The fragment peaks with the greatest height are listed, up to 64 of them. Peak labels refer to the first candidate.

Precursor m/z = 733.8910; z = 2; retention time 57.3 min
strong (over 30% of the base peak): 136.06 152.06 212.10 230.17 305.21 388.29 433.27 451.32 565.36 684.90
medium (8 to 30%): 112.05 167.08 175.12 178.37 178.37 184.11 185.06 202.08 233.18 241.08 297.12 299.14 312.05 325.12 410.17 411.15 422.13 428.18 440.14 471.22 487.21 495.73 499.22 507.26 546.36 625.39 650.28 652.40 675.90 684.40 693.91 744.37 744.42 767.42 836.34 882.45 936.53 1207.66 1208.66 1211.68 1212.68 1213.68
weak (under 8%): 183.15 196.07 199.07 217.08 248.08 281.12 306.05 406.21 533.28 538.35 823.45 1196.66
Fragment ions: y1 = 451.32, y2 = 538.35, y3 = 625.39, b1 = 433.27, b2 = 546.36, y5-H3PO4 = 823.45, y6-H3PO4 = 936.53, b4-H3PO4 = 744.42, p-H3PO4++ = 684.90, tag ion = 305.21
Best candidate: (tmtpro)-QLS(ph)ESSK(tmtpro) (95%)
PTMs: a TMTpro tag on the N-terminus, phosphorylation on S3 and a TMTpro tag on K7
Chemical formula: C47[13C]14H106N11[15N]4O23P
Calculated monoisotopic mass: 1465.7675 Da
Backbone bonds with an ion: 5 of 6
Precursor neutral mass: 1465.767 Da

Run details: Derived from Mus musculus. Conditions of this sample: material: pancreas tissue; extract: phosphopeptide enrichment (Fe-NTA). The digesting enzyme was trypsin. Setup: Orbitrap Fusion Lumos, HCD.